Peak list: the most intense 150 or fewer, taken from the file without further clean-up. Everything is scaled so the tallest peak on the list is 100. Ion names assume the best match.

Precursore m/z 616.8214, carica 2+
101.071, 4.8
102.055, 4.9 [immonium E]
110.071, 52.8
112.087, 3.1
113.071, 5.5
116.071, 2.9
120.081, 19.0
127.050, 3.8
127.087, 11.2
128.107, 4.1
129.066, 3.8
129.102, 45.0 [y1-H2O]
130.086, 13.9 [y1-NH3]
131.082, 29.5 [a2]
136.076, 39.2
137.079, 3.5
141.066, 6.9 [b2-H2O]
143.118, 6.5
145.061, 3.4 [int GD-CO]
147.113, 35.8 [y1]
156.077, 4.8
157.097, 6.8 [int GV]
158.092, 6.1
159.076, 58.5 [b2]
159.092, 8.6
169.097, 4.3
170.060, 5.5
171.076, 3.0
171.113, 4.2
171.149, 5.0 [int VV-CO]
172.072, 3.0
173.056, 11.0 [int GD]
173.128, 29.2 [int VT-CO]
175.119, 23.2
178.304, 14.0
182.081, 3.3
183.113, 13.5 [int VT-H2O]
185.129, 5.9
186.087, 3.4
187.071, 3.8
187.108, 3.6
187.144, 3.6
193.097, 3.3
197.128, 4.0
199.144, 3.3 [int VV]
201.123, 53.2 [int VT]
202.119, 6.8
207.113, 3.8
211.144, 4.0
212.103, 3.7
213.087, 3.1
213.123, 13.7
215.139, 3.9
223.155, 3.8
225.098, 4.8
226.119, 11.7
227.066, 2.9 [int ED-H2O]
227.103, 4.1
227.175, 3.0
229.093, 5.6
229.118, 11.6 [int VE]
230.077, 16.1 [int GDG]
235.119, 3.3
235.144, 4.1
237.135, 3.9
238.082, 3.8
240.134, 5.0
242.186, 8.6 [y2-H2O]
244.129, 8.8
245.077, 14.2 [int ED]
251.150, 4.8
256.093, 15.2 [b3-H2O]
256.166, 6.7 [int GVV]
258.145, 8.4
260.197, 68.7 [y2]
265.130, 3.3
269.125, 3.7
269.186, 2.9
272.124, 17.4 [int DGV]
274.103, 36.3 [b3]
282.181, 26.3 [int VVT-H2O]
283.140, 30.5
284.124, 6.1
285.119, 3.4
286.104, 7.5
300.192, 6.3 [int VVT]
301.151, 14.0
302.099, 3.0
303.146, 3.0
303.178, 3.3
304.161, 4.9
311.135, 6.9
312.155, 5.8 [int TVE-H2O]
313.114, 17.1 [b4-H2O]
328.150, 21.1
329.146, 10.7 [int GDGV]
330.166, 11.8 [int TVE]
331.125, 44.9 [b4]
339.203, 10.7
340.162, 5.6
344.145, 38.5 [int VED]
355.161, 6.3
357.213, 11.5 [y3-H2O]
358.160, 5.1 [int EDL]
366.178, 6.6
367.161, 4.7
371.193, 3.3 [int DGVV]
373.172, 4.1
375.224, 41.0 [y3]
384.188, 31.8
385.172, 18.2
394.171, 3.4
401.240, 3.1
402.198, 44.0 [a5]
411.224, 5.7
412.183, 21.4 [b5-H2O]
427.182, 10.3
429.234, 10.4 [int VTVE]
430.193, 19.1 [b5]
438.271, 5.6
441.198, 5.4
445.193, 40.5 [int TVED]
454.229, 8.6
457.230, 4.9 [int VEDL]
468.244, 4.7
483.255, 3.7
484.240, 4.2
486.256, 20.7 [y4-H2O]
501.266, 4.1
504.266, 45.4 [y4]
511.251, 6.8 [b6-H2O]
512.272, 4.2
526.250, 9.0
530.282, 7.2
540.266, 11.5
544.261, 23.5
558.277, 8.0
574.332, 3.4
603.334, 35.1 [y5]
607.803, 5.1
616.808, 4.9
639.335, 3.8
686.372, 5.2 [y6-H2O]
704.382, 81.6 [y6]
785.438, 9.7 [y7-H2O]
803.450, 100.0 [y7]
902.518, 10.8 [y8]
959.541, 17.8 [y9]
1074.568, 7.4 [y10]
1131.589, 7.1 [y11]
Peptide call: TGDGVVTVEDLK
P(correct): 99%
Molecular formula: C52H89N13O21
Monoisotopic mass: 1231.6296 Da
Mass error: -1.1 ppm
Backbone bonds with an ion: 11 of 11
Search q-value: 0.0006
From protein: EF-hand domain-containing protein (O3P69_014047, A0AAW0SU72)
Position in protein: 161-172

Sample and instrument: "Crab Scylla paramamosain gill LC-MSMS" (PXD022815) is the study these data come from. The material is from Scylla paramamosain. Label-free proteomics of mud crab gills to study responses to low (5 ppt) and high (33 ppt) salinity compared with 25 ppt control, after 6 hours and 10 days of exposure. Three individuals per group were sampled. Enzyme: trypsin. Precursors were fragmented using HCD; instrument: Orbitrap Fusion Lumos.